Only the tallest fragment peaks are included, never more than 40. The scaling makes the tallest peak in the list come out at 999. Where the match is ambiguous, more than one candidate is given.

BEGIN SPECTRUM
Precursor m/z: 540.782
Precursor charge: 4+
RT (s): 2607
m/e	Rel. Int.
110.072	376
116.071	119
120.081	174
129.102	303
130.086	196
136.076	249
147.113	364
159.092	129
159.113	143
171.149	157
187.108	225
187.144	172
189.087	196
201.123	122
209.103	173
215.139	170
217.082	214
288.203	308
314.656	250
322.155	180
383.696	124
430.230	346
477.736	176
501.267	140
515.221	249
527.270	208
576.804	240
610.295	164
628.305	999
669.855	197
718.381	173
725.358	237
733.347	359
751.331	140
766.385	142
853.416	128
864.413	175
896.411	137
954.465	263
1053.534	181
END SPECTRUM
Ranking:
1) LDRQDPPSVVVTSHQAPGEK | near certain, 99%
Molecular formula: C92H150N28O32 | Monoisotopic mass: 2159.0971 Da | Bond coverage: 11 of 19 | Source protein: Zinc-alpha-2-glycoprotein (AZGP1, P25311) | Neutral mass: 2159.099 Da
Peaks accounted for: 147.113 [y1+]; 430.230 [y4+]; 501.267 [y5+]; 766.385 [y7+]; 383.696 [y7++]; 853.416 [y8+]; 954.465 [y9+]; 477.736 [y9++]; 1053.534 [y10+]; 527.270 [y10++]; 576.804 [y11++]; 669.855 [y13++]; 718.381 [y14++]; 628.305 [b5+]; 314.656 [b5++]; 725.358 [b6+]; 129.102 [y1-H2O+]; 130.086 [y1-NH3+]; 610.295 [b5-H2O+]; 201.123 [a2+]; 159.113 [int. SV-CO]; 187.108 [int. SV]; 189.087 [int. TS]; 515.221 [int. DRQD]; 110.072 [immonium H]

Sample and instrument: Sample: Homo sapiens. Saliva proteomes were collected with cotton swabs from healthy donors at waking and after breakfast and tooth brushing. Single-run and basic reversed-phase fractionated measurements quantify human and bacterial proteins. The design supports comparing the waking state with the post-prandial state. Experimental condition: material: saliva; clinical group: healthy; fraction: 1. Fragmentation was done with HCD.